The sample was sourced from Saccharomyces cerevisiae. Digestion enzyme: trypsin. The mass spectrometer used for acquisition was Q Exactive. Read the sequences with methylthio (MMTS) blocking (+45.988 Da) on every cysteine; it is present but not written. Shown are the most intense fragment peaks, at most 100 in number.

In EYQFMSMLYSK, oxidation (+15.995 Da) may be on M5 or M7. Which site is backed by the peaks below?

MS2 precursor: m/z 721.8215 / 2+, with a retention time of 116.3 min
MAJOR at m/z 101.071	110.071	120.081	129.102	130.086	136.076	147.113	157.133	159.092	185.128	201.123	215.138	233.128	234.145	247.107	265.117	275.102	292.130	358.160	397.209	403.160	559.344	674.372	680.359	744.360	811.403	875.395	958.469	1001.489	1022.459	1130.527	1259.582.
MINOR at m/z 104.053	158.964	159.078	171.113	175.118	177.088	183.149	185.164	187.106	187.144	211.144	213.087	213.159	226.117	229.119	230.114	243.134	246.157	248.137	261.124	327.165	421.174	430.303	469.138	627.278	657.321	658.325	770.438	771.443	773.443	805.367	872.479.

M7 carries the modification: EYQFMSM(+15.99)LYSK. The assignment to M7 agrees with y5 at 657.321 and y6 at 744.360, while the assignment to M5 does not.

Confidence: 99%
Marked peaks: [(147.113, "y1"), (234.145, "y2"), (397.209, "y3"), (657.321, "y5"), (744.360, "y6"), (875.395, "y7"), (1022.459, "y8"), (421.174, "b3"), (129.102, "y1-H2O"), (130.086, "y1-NH3"), (680.359, "y6-CH4SO"), (811.403, "y7-CH4SO"), (958.469, "y8-CH4SO"), (275.102, "b2-H2O"), (403.160, "b3-H2O"), (265.117, "a2"), (292.130, "int(YQ)"), (101.071, "imm Q"), (104.053, "imm M"), (120.081, "imm F"), (136.076, "imm Y")]